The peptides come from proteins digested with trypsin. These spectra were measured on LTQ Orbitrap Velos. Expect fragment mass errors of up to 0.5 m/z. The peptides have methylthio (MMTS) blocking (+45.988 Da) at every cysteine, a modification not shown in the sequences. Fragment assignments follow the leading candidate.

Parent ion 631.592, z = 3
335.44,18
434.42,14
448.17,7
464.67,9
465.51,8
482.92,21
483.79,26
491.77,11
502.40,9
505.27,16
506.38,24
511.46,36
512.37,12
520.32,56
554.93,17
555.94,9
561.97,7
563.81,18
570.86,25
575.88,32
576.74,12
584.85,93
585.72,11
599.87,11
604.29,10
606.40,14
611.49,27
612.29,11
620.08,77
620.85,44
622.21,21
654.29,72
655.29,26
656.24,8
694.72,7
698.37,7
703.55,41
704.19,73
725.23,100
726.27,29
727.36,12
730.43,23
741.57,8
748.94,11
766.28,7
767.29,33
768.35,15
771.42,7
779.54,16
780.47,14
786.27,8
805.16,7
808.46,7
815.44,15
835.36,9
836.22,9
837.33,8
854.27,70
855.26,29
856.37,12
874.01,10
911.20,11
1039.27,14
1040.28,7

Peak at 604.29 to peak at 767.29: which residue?
Observed 163.00, residue mass 163.06, matched to tyrosine (Y).

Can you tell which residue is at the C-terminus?
K = lysine.

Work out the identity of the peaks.
y7: 725.23
b10^2: 584.85
b11^2: 620.08
y6: 654.29
b7 or y8: 854.27
y10^2 or b9^2: 520.32
b6: 767.29
b10-H2O^2: 575.88
y7 isotope: 726.27
y6 isotope: 655.29
b13^2: 730.43
y11^2 or y15^3: 563.81
y5: 505.27
b6 isotope: 768.35
y10 or b9: 1039.27
y9^2: 491.77
b5: 604.29
b16^2: 874.01
b15^2: 808.46
b12^2: 694.72

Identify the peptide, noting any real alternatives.
GFCHLYSGQEACAVGMK
Probability correct: 0.99

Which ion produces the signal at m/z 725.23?
The m/z 725.23 peak is y7, meaning the last 7 residues (ACAVGMK), charge 1+.